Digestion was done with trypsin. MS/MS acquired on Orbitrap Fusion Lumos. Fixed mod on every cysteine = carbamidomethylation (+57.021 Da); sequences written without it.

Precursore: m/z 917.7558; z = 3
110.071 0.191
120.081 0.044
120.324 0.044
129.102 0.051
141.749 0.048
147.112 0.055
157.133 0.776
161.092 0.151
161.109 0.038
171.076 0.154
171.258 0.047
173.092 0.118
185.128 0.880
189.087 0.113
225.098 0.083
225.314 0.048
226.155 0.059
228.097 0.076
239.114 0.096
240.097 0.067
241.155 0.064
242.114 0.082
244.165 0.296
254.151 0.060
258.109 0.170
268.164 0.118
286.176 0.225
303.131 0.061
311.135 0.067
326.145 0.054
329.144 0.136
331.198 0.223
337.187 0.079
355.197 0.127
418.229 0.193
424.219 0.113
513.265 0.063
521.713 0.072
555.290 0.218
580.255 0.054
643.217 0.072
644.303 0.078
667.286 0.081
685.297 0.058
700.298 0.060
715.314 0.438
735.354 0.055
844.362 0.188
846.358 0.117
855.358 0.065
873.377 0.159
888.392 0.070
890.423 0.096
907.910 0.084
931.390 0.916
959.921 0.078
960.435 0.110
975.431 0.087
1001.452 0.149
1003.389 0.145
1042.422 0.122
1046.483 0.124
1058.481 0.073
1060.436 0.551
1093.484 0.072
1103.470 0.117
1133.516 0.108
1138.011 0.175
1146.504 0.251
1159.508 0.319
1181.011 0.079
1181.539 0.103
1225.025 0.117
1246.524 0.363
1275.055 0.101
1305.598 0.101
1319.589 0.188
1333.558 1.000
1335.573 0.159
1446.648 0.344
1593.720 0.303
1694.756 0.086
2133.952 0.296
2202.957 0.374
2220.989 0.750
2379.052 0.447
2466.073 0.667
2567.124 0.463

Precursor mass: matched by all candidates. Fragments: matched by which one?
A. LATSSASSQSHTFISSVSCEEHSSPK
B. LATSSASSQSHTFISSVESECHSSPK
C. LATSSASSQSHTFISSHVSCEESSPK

B
The b and y ions that match come to 25 for A, 28 for B and 23 for C.

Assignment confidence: almost certain
Fragment ions: y1 = 147.112; y2 = 244.165; y3 = 331.198; y4 = 418.229; y5 = 555.290; y6 = 715.314; y7 = 844.362; y8 = 931.390; y9 = 1060.436; y10 = 1159.508; y10(2+) = 580.255; y11 = 1246.524; y12 = 1333.558; y12(2+) = 667.286; y13 = 1446.648; y14 = 1593.720; y15 = 1694.756; y17(2+) = 959.921; y19 = 2133.952; y20 = 2220.989; y21(2+) = 1146.504; y22 = 2379.052; y23 = 2466.073; y24 = 2567.124; y25(2+) = 1319.589; b2 = 185.128; b3 = 286.176; b13 = 1305.598; y1-H2O = 129.102; y2-H2O = 226.155; y9-H2O = 1042.422; y9-H2O(2+) = 521.713; y16-NH3(2+) = 907.910; y19-H2O(2+) = 1058.481; y20-H2O = 2202.957; y21-NH3(2+) = 1138.011; y22-H2O(2+) = 1181.011; y23-NH3(2+) = 1225.025; y24-H2O(2+) = 1275.055; b3-H2O = 268.164; b4-H2O = 355.197; b6-H2O = 513.265; b13-H2O(2+) = 644.303; a2 = 157.133; int(TS-CO) = 161.092; int(TS-H2O) = 171.076; int(AT) = 173.092; int(TS) = 189.087; int(SH) = 225.098; int(HT) = 239.114; int(SSQ) = 303.131; int(SHT) = 326.145; Imm-H = 110.071; Imm-F = 120.081